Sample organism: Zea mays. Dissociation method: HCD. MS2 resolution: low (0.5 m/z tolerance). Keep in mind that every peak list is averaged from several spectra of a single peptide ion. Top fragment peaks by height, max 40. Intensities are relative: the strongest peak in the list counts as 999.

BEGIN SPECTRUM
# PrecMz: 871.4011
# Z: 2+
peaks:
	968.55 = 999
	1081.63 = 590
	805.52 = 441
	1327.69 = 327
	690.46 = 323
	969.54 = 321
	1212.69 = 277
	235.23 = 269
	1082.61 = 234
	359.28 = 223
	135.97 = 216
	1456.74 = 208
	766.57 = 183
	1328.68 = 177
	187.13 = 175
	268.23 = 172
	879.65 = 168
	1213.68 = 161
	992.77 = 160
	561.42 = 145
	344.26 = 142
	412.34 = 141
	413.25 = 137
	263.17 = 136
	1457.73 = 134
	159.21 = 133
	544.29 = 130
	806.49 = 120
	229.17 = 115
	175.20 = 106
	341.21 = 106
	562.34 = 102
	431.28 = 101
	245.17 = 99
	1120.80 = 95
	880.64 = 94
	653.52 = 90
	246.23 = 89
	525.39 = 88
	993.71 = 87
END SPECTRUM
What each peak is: y8 = 968.55, y9 = 1081.63, y7 = 805.52, y11 = 1327.69, y6 = 690.46, y8 iso1 = 969.54, y10 = 1212.69, y9 iso1 = 1082.61, y3 = 359.28, y12 = 1456.74, y11 iso1 = 1328.68, b2 = 187.13, b3-H2O = 268.23, y10 iso1 = 1213.68, y5 = 561.42, y12 iso1 = 1457.73, a2 = 159.21, y5-NH3 = 544.29, y7 iso1 = 806.49, y2-NH3 = 229.17, y1 = 175.20, y2 = 246.23
Possible identities:
- VSVEDMLYDESDIAR (0.99)
PTMs: none
Monoisotopic mass: 1740.7876 Da
Share of listed intensity explained: 70%